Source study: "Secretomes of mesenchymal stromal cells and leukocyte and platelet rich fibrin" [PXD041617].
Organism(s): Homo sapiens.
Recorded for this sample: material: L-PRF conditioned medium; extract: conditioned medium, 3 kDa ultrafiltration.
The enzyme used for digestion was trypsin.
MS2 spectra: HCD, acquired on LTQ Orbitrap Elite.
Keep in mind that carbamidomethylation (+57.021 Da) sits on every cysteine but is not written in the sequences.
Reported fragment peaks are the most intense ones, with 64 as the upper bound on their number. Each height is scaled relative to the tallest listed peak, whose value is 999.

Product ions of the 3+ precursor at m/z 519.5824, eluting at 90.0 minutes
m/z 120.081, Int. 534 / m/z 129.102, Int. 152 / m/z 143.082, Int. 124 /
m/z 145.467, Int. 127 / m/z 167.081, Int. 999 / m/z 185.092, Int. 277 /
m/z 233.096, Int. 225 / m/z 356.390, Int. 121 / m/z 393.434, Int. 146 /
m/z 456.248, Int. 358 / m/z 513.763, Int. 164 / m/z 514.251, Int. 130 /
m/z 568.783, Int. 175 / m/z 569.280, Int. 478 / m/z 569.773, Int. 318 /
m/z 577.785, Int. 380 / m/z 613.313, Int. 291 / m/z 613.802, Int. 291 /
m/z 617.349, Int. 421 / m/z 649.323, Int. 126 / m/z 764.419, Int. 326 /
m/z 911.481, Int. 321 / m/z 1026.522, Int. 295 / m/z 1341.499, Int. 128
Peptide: EMAAQDFFQRWK
How sure: very strong
Alternative assignments: none in contention
Calculated monoisotopic mass: 1555.7242 Da
Precursor error: +0.8 ppm
Share of listed intensity explained: 61%
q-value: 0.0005
Source protein: AP-2 complex subunit alpha-1 (AP2A1, O95782)
Species: Homo sapiens
Neutral mass: 1555.725 Da
Peptide ends: one end was not made by the enzyme
Order not shown by the fragments: E1-A3, Q9-K12
Assignments: 120.081 = immonium F, 129.102 = y1-H2O, 143.082 = int AA, 233.096 = a2, 456.248 = y6++, 513.763 = y7++, 568.783 = y8-H2O++, 569.280 = y8-NH3++, 577.785 = y8++, 613.313 = y9++, 617.349 = y4, 764.419 = y5, 911.481 = y6, 1026.522 = y7